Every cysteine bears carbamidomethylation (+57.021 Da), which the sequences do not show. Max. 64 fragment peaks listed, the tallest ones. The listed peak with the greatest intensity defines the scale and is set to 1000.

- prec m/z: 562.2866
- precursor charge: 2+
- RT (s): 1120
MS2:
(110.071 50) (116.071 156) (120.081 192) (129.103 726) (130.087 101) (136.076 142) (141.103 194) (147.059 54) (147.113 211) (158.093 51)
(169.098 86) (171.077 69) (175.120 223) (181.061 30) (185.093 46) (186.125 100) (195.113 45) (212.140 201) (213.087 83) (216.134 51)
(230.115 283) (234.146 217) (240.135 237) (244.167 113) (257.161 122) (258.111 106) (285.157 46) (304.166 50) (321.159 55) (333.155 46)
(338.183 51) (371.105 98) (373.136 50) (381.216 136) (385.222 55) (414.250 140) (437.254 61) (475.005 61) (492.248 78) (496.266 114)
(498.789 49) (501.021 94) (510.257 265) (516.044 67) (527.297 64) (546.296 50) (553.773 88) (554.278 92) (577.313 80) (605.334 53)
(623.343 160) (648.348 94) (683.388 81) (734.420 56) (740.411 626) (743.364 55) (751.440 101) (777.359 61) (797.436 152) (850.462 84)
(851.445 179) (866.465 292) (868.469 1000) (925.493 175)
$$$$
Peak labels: 120.081 imm F; 129.103 y1-H2O+; 130.087 y1-NH3+; 147.113 y1+; 216.134 y2-H2O+; 230.115 a2+; 234.146 y2+; 258.111 b2+; 373.136 b3+; 381.216 y3+; 492.248 y4-H2O+; 496.266 y8-H2O++; 510.257 y4+; 553.773 p-NH3++; 554.278 p-NH3++ iso1; 605.334 y5-H2O+; 623.343 y5+; 734.420 y6-NH3+; 743.364 b6+; 751.440 y6+; 866.465 y7+
Peptide: NE[Methyl]DKLEFSK - good
PTMs: methylation on E2 | Chemical formula: C49H78N12O18 | Calculated monoisotopic mass: 1122.5557 Da | Matched intensity: 38% | Observed mass: 1122.559 Da | Stretches of unproven order: N1-E2

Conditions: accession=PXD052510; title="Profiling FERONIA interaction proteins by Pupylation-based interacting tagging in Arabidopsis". Organism: Arabidopsis thaliana. The sample: strain: Col-0; extract: anti-FLAG immunoprecipitation of pupylated proteins. The sample was digested using trypsin. These are HCD spectra acquired on Orbitrap Fusion Lumos.